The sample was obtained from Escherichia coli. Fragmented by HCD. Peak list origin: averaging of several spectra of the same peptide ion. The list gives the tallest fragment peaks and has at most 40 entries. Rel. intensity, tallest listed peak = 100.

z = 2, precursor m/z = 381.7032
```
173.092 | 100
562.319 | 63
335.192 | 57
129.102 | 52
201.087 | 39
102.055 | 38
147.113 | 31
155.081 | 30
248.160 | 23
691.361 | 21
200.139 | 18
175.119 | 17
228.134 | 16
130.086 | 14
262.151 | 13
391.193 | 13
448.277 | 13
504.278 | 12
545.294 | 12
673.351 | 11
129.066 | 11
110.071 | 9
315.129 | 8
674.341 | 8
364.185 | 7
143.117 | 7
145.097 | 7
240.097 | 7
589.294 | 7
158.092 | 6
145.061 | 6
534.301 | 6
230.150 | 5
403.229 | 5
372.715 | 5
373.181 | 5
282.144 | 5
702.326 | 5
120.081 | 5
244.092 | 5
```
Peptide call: AENISTK [99%]
PTMs: none | Chemical formula: C31H55N9O13 | Explained intensity: 74% | Protein: Putative carbamoyltransferase YgeW (ygeW, Q46803) | Position in protein: 50-56 | Species: Escherichia coli | Order taken from the database: none
Peak identities: 102.055 = imm E; 129.102 = y1-18; 130.086 = y1-17; 147.113 = y1; 173.092 = a2; 200.139 = int(NI-28); 201.087 = b2; 228.134 = int(NI); 230.150 = y2-18; 244.092 = int(EN); 248.160 = y2; 315.129 = b3; 335.192 = y3; 448.277 = y4; 545.294 = y5-17; 562.319 = y5; 673.351 = y6-18; 674.341 = y6-17; 691.361 = y6